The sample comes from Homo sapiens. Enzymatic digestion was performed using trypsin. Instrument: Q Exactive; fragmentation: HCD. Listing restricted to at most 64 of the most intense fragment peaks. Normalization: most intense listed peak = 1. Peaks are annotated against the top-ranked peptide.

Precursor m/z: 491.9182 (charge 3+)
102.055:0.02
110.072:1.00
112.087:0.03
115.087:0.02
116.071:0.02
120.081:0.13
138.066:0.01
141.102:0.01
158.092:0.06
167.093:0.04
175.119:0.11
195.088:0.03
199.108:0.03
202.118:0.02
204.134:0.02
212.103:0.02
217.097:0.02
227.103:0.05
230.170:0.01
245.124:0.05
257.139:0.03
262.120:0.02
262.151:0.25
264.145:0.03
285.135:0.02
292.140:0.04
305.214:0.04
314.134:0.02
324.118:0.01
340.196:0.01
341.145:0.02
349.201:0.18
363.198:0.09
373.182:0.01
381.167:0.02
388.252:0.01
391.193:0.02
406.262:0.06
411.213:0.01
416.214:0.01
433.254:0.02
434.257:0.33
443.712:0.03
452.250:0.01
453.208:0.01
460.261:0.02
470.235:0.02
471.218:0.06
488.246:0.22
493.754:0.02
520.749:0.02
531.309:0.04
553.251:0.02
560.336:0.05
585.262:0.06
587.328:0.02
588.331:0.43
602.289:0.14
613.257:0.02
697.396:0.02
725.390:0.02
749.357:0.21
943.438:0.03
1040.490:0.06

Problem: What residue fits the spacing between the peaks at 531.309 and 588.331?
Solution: Peak-to-peak difference 57.022; matches glycine (G), residue mass 57.021.

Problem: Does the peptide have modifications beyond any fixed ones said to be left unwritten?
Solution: Yes, modified as follows: a TMTpro tag on the N-terminus.

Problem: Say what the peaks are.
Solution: [(102.055, "immonium E"), (110.072, "immonium H"), (112.087, "immonium R-17"), (120.081, "immonium F"), (158.092, "y1-17"), (167.093, "internal-GH-28"), (175.119, "y1"), (195.088, "internal-GH"), (199.108, "internal-PE-28"), (212.103, "internal-NP"), (227.103, "internal-PE"), (245.124, "y2-17"), (257.139, "internal-HF-28"), (262.120, "internal-FN"), (262.151, "y2"), (285.135, "internal-HF"), (292.140, "internal-PGH"), (305.214, "cleaved tag"), (314.134, "internal-PES"), (341.145, "internal-NPE"), (363.198, "b4^2"), (373.182, "y3-18"), (391.193, "y3"), (406.262, "a1"), (434.257, "b1"), (443.712, "y7^2"), (470.235, "y4-18"), (471.218, "y4-17"), (488.246, "y4"), (493.754, "b6^2"), (520.749, "y9^2"), (531.309, "b2"), (553.251, "internal-PGHFN"), (560.336, "a3"), (585.262, "y5-17"), (588.331, "b3"), (602.289, "y5"), (697.396, "a4"), (725.390, "b4"), (749.357, "y6"), (943.438, "y8"), (1040.490, "y9")]

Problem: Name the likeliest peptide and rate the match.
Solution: [+304.2071]-EPGHFNPESR
Assignment confidence: secure

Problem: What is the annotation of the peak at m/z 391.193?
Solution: m/z 391.193 is due to y3, that is, the last 3 residues (ESR), charge 1+.

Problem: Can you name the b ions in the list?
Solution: b1, b2, b3, b4 and b6.

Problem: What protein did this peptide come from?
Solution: Leucine-rich repeat flightless-interacting protein 1 (LRRFIP1, Q32MZ4), residues 780 to 789.

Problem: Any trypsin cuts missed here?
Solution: No missed cleavages.